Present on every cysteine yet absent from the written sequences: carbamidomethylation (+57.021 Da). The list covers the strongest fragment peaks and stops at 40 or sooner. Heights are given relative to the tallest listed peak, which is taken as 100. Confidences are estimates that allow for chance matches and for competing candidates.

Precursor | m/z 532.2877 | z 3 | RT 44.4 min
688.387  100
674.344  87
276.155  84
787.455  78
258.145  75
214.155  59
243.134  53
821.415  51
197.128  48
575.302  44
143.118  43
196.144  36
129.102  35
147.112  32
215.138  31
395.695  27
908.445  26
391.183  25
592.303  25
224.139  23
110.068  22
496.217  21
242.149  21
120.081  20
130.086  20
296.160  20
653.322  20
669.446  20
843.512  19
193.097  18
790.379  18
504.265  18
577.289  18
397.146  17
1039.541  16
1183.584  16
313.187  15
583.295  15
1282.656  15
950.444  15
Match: QLAVGSN[Deamidated]HVLALDEK
Confidence: highly likely, 95%
Calculated monoisotopic mass: 1593.8362 Da
Precursor mass error: +3.2 ppm
Share of listed intensity explained: 61%
Bonds covered: 11 of 14
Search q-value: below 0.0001
Species: Sordaria macrospora
Order taken from the database: Q1-L2, G5-S6, N7-H8
Marked peaks: 129.102 y1-H2O; 130.086 y1-NH3; 147.112 y1; 214.155 a2; 224.139 b2-H2O; 242.149 b2; 258.145 y2-H2O; 276.155 y2; 296.160 b3-NH3; 313.187 b3; 391.183 y3; 395.695 b8-H2O²⁺; 397.146 int GSN[Deamidated]H; 504.265 y4; 575.302 y5; 583.295 y11-H2O²⁺; 592.303 y11²⁺; 653.322 b7-H2O; 688.387 y6; 787.455 y7; 790.379 b8-H2O; 1039.541 y9; 1183.584 y11; 1282.656 y12

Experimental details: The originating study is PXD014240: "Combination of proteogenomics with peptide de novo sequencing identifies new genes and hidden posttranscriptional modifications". organism=Sordaria macrospora. The sample: strain: R19027 (wild type); genotype: wild type; genome: PRJNA391581; material: mycelium; time: 7 days; medium: BMM liquid medium; method: trypsin digestion, pH 8. The peptides result from digestion with trypsin.